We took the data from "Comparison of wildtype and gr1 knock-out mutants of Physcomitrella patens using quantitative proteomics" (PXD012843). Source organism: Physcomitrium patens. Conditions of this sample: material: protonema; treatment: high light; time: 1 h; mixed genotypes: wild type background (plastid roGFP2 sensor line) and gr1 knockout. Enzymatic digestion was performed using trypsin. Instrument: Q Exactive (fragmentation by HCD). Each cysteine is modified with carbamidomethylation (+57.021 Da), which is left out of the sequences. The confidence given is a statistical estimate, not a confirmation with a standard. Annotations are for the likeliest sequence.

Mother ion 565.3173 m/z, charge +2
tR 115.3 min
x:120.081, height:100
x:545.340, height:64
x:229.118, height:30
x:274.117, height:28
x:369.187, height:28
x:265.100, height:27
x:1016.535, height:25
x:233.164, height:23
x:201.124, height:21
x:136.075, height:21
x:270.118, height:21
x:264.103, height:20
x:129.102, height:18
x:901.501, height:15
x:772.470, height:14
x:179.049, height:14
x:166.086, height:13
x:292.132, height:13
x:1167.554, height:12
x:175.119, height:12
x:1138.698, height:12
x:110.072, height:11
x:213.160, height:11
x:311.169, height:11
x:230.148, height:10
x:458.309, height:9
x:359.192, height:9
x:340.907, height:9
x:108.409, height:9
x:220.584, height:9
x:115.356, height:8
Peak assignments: 175.119 is y1, 458.309 is y4, 545.340 is y5, 772.470 is y7, 901.501 is y8, 1016.535 is y9, 229.118 is b2, 201.124 is a2
First choice: LDENISLVAR (prob. 99%)
Intensity explained: 30%
Bonds covered: 6 of 9
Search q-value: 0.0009
Observed mass: 1128.620 Da
Order not shown by the fragments: N4-I5, L7-A9